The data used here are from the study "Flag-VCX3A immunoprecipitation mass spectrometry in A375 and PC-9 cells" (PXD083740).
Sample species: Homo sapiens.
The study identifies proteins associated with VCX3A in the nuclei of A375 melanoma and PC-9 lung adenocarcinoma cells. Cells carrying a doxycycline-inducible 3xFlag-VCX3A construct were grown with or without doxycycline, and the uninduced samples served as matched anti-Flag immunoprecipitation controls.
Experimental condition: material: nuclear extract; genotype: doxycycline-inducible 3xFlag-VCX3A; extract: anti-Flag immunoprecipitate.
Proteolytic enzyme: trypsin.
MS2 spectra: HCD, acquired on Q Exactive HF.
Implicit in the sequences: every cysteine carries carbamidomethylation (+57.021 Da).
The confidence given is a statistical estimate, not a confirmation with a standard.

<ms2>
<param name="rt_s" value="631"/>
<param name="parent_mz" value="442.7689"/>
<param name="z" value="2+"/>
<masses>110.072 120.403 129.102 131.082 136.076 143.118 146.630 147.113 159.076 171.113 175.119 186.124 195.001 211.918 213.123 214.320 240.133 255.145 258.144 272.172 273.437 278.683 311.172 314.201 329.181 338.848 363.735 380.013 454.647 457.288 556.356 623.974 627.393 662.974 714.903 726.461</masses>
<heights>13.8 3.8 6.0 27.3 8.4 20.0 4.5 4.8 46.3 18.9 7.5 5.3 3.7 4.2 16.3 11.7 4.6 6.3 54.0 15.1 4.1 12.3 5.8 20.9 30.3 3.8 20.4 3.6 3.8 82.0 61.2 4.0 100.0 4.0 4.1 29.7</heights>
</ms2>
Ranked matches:
1. SAVAVGKPR (confidence 99%)
Modifications: none
Theoretical neutral mass: 883.5240 Da
Explained intensity: 84%
Backbone bonds with an ion: 6 of 8
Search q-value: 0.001
Protein's organism: Homo sapiens
Residues whose order the peaks leave open: S1-A2, G6-K7
Peak identities:
y1: 175.119
y2: 272.172
y4: 457.288
y5: 556.356
y5^2: 278.683
y6: 627.393
y6^2: 314.201
y7: 726.461
y7^2: 363.735
b2: 159.076
b3: 258.144
b4: 329.181
y2-NH3: 255.145
b3-H2O: 240.133
b4-H2O: 311.172
a2: 131.082
internal AV-CO: 143.118
internal AV: 171.113
internal GK: 186.124